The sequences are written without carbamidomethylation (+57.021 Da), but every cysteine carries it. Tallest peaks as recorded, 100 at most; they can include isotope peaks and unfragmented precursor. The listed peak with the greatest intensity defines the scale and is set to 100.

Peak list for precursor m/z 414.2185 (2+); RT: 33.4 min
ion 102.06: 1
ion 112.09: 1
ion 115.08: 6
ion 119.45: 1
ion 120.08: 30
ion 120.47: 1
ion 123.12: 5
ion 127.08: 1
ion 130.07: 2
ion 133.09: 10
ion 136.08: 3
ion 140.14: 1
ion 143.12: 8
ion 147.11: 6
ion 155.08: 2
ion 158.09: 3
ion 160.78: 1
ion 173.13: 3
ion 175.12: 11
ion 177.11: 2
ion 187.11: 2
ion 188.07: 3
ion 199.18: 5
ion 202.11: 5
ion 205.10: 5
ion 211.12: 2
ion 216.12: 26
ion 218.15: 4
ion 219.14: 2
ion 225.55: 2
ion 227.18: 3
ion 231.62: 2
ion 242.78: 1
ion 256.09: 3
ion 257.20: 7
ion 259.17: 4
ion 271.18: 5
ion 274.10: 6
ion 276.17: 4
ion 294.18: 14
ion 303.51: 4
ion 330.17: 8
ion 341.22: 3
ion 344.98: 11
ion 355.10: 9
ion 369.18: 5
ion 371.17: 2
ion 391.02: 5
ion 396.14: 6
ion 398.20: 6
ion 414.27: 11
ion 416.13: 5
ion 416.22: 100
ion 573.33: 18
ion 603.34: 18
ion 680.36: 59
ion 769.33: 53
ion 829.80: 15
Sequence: FGESLFK (moderate)
Assignments:
imm. E	102.06
imm. F	120.08
y1	147.11
b2	205.10
int. GES-H2O	256.09
int. GES	274.10
y2	294.18
int. ESL	330.17
y6	680.36

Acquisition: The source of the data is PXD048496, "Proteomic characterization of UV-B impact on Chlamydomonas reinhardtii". The sample under study is from Chlamydomonas reinhardtii. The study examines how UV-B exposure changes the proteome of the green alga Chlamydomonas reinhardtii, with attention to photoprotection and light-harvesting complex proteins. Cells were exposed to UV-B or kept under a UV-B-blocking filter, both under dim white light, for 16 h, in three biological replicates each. Experimental condition: material: cells, membrane-enriched pellet; treatment: UV-B; time: 16 h; medium: High Salt Medium. The proteins were cleaved with trypsin. Measured on Q Exactive HF.